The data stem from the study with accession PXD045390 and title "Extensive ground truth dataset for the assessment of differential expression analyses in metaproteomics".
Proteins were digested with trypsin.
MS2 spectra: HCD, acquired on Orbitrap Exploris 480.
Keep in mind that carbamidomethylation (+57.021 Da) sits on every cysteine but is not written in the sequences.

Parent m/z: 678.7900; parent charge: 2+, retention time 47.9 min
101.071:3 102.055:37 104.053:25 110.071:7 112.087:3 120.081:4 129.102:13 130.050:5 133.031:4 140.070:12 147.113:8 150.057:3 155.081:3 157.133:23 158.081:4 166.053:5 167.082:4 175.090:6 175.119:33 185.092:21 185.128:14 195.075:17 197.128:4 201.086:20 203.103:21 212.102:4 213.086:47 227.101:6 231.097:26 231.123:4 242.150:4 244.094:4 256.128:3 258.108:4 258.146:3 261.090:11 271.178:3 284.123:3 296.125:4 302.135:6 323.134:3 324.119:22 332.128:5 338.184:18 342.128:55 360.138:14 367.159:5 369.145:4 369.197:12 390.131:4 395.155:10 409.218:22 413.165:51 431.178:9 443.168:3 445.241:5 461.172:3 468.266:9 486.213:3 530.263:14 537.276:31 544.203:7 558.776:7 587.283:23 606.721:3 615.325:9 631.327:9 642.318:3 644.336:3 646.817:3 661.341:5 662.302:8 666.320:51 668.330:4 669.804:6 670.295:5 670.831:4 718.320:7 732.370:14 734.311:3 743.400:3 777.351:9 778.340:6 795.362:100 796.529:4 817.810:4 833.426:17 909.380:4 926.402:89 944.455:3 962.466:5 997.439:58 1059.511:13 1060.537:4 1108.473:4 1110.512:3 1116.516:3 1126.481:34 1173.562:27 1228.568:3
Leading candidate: ETEAMEEQAYR
Certainty: firm, 99%
Close rivals: none found
Mods: none
Error: -0.7 ppm
Share of listed intensity explained: 62%
Cleavages seen: 9 of 10
Measured neutral mass: 1355.565 Da
Peaks accounted for: 101.071 imm(Q), 102.055 a1+, 104.053 imm(M), 112.087 imm(R-NH3), 175.119 y1+, 201.086 int. EA, 203.103 a2+, 213.086 b2-H2O+, 231.097 b2+, 258.108 int. EQ, 261.090 int. ME, 284.123 int. TEA-H2O, 302.135 int. TEA, 332.128 int. EAM, 338.184 y2+, 342.128 b3-H2O+, 360.138 b3+, 390.131 int. MEE, 409.218 y3+, 413.165 b4-H2O+, 431.178 b4+, 461.172 int. EAME, 537.276 y4+, 544.203 b5-H2O+, 666.320 y5+, 777.351 y6-H2O+, 778.340 y6-NH3+, 795.362 y6+, 909.380 y7-NH3+, 926.402 y7+, 997.439 y8+, 1108.473 y9-H2O+, 1126.481 y9+
Probably co-isolated: ALGGPETTYVGHR/2 at m/z 679.34, with 185.128 b2+, 242.150 b3+, 369.197 y3+, 468.266 y4+, 631.327 y5+, 833.426 y7+, 962.466 y8+, 1173.562 y11+